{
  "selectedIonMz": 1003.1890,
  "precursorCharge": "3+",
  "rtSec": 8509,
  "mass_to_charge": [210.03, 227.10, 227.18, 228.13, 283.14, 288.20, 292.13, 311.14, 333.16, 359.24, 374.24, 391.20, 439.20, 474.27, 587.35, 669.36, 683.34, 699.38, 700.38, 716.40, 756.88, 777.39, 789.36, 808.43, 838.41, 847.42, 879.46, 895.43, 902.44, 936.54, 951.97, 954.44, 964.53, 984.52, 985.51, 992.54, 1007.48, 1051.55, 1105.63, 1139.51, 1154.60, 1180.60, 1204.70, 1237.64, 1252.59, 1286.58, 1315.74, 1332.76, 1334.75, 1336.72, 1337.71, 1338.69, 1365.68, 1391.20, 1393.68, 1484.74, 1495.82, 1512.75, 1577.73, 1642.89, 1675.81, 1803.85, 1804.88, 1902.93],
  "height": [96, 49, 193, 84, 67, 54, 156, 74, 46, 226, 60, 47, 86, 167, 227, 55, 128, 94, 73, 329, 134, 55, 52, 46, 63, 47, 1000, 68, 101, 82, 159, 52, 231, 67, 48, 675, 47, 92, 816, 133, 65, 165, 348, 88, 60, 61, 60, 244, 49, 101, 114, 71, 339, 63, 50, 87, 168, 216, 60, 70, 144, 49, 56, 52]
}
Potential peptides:
1. IIFYRDGVSEGQFYQVLLYELDAIR	0.99
PTMs: none | Chemical formula: C141H211N33O40 | Theoretical neutral mass: 3006.5491 Da | Precursor error: -1.3 ppm | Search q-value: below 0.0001 | Precursor neutral mass: 3006.545 Da | Order not fixed by the main ion series: Y4-D6, G7-V8, G11-Q12, I24-R25
Explained peaks: b2 at 227.18; QV internal at 228.13; FY-28 internal at 283.14; y2 at 288.20; YQ internal at 292.13; FY internal at 311.14; GQF internal at 333.16; y3 at 359.24; b3 at 374.24; YQV internal at 391.20; QFY internal at 439.20; y4 at 474.27; y5 at 587.35; b12^2 at 683.34; y6 at 716.40; b13^2 at 756.88; b6 at 808.43; b14^2 at 838.41; y7 at 879.46; b15^2 at 902.44; a8 at 936.54; b16^2 at 951.97; b8 at 964.53; y8 at 992.54; b9 at 1051.55; y9 at 1105.63; b10 at 1180.60; y10 at 1204.70; y11 at 1332.76; b12 at 1365.68; y23^2 at 1391.20; y12 at 1495.82; b13 at 1512.75; y13 at 1642.89; b14 at 1675.81; b16 at 1902.93

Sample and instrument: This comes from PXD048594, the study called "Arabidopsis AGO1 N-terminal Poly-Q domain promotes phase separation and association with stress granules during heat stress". The sample was prepared from Arabidopsis thaliana. GFP-AGO1 was immunoprecipitated from Arabidopsis seedlings after 1 h heat stress at 37°C and its interacting proteins were identified by mass spectrometry. Enrichment was measured against Col-0 and GFP-only control IPs. Sample conditions: material: seedlings, GFP immunoprecipitate. Protein cleavage by trypsin. The experiment used Q Exactive Plus as its mass spectrometer.